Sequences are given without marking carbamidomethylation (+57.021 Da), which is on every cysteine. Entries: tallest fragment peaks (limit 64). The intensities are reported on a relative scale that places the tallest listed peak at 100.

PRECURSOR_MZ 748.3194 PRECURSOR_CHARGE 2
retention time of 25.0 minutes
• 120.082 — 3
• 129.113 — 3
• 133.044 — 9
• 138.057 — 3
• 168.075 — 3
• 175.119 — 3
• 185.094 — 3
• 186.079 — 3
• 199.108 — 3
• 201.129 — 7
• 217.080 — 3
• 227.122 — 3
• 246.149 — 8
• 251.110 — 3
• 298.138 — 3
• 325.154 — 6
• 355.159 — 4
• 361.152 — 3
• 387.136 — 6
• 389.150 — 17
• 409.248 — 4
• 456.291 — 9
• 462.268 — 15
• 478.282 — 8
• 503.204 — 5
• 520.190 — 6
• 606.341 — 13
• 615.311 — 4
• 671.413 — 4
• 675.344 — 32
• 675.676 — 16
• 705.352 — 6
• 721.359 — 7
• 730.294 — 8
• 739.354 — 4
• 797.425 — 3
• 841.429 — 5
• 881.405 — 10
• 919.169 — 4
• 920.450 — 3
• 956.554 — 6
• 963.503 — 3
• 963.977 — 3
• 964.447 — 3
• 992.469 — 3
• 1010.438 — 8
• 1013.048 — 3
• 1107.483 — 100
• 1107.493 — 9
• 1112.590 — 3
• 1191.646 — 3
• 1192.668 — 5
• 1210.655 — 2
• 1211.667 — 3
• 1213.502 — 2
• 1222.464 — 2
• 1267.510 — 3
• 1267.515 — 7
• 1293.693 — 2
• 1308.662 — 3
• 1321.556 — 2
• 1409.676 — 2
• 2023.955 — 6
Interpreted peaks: 175.119: y(1); 478.282: y(4); 606.341: y(6); 721.359: y(7); 881.405: y(8); 1010.438: y(9); 1107.493: y(10); 1267.515: y(11); 389.150: b(3); 1222.464: b(11); 361.152: a(3); 387.136: CPE internal; 120.082: immonium F; 129.113: immonium R; 133.044: immonium C(cam)
Top candidate: DLCPECDGAGFVR
Chance of being right: 99%
Modified residues: only the fixed ones | Theoretical neutral mass: 1494.6231 Da | Mass error: +0.7 ppm | Bonds covered: 9 of 12 | Neutral mass: 1494.624 Da | Residues whose order the peaks leave open: D1-L2, G8-A9, G10-F11

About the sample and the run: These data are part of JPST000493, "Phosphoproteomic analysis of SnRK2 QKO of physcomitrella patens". Digest: trypsin. Tandem mass spectra were obtained on TripleTOF 5600.